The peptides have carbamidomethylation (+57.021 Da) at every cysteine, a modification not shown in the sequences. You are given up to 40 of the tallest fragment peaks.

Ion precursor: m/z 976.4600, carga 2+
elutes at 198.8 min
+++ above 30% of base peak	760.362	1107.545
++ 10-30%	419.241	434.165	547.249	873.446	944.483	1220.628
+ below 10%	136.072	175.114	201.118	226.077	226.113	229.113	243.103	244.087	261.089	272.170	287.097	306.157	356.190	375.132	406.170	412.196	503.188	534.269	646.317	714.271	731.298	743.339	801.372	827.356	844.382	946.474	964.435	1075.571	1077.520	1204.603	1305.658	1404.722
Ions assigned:
m/z 306.157: y2 +MR
m/z 419.241: y3 +I
m/z 534.269: y4 +D
m/z 760.362: y6 +PE
m/z 873.446: y7 +I
m/z 944.483: y8 +A
m/z 1107.545: y9 +Y
m/z 1220.628: y10 +I
m/z 731.298: b6
m/z 844.382: b7 +I
m/z 743.339: y6-NH3
m/z 714.271: b6-NH3
m/z 827.356: b7-NH3
m/z 261.089: EM internal
m/z 356.190: NQI internal
m/z 375.132: MEN internal
m/z 503.188: MENQ internal
Candidate sequences: {"VEMENQIYAIPEDIMR at M+1": 0.90}
Mods: none | Calculated mass: 1949.9227 Da | Explained intensity: 64% | Bonds covered: 8 of 15 | Taxon: Homo sapiens | Observed mass: 1950.905 Da (M+1 peak) | Order not fixed by the main ion series: V1-Q6, P11-E12, M15-R16

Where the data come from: The sample was prepared from Homo sapiens. Recorded for this sample: material: glioblastoma cell line cells. Fragmentation = HCD.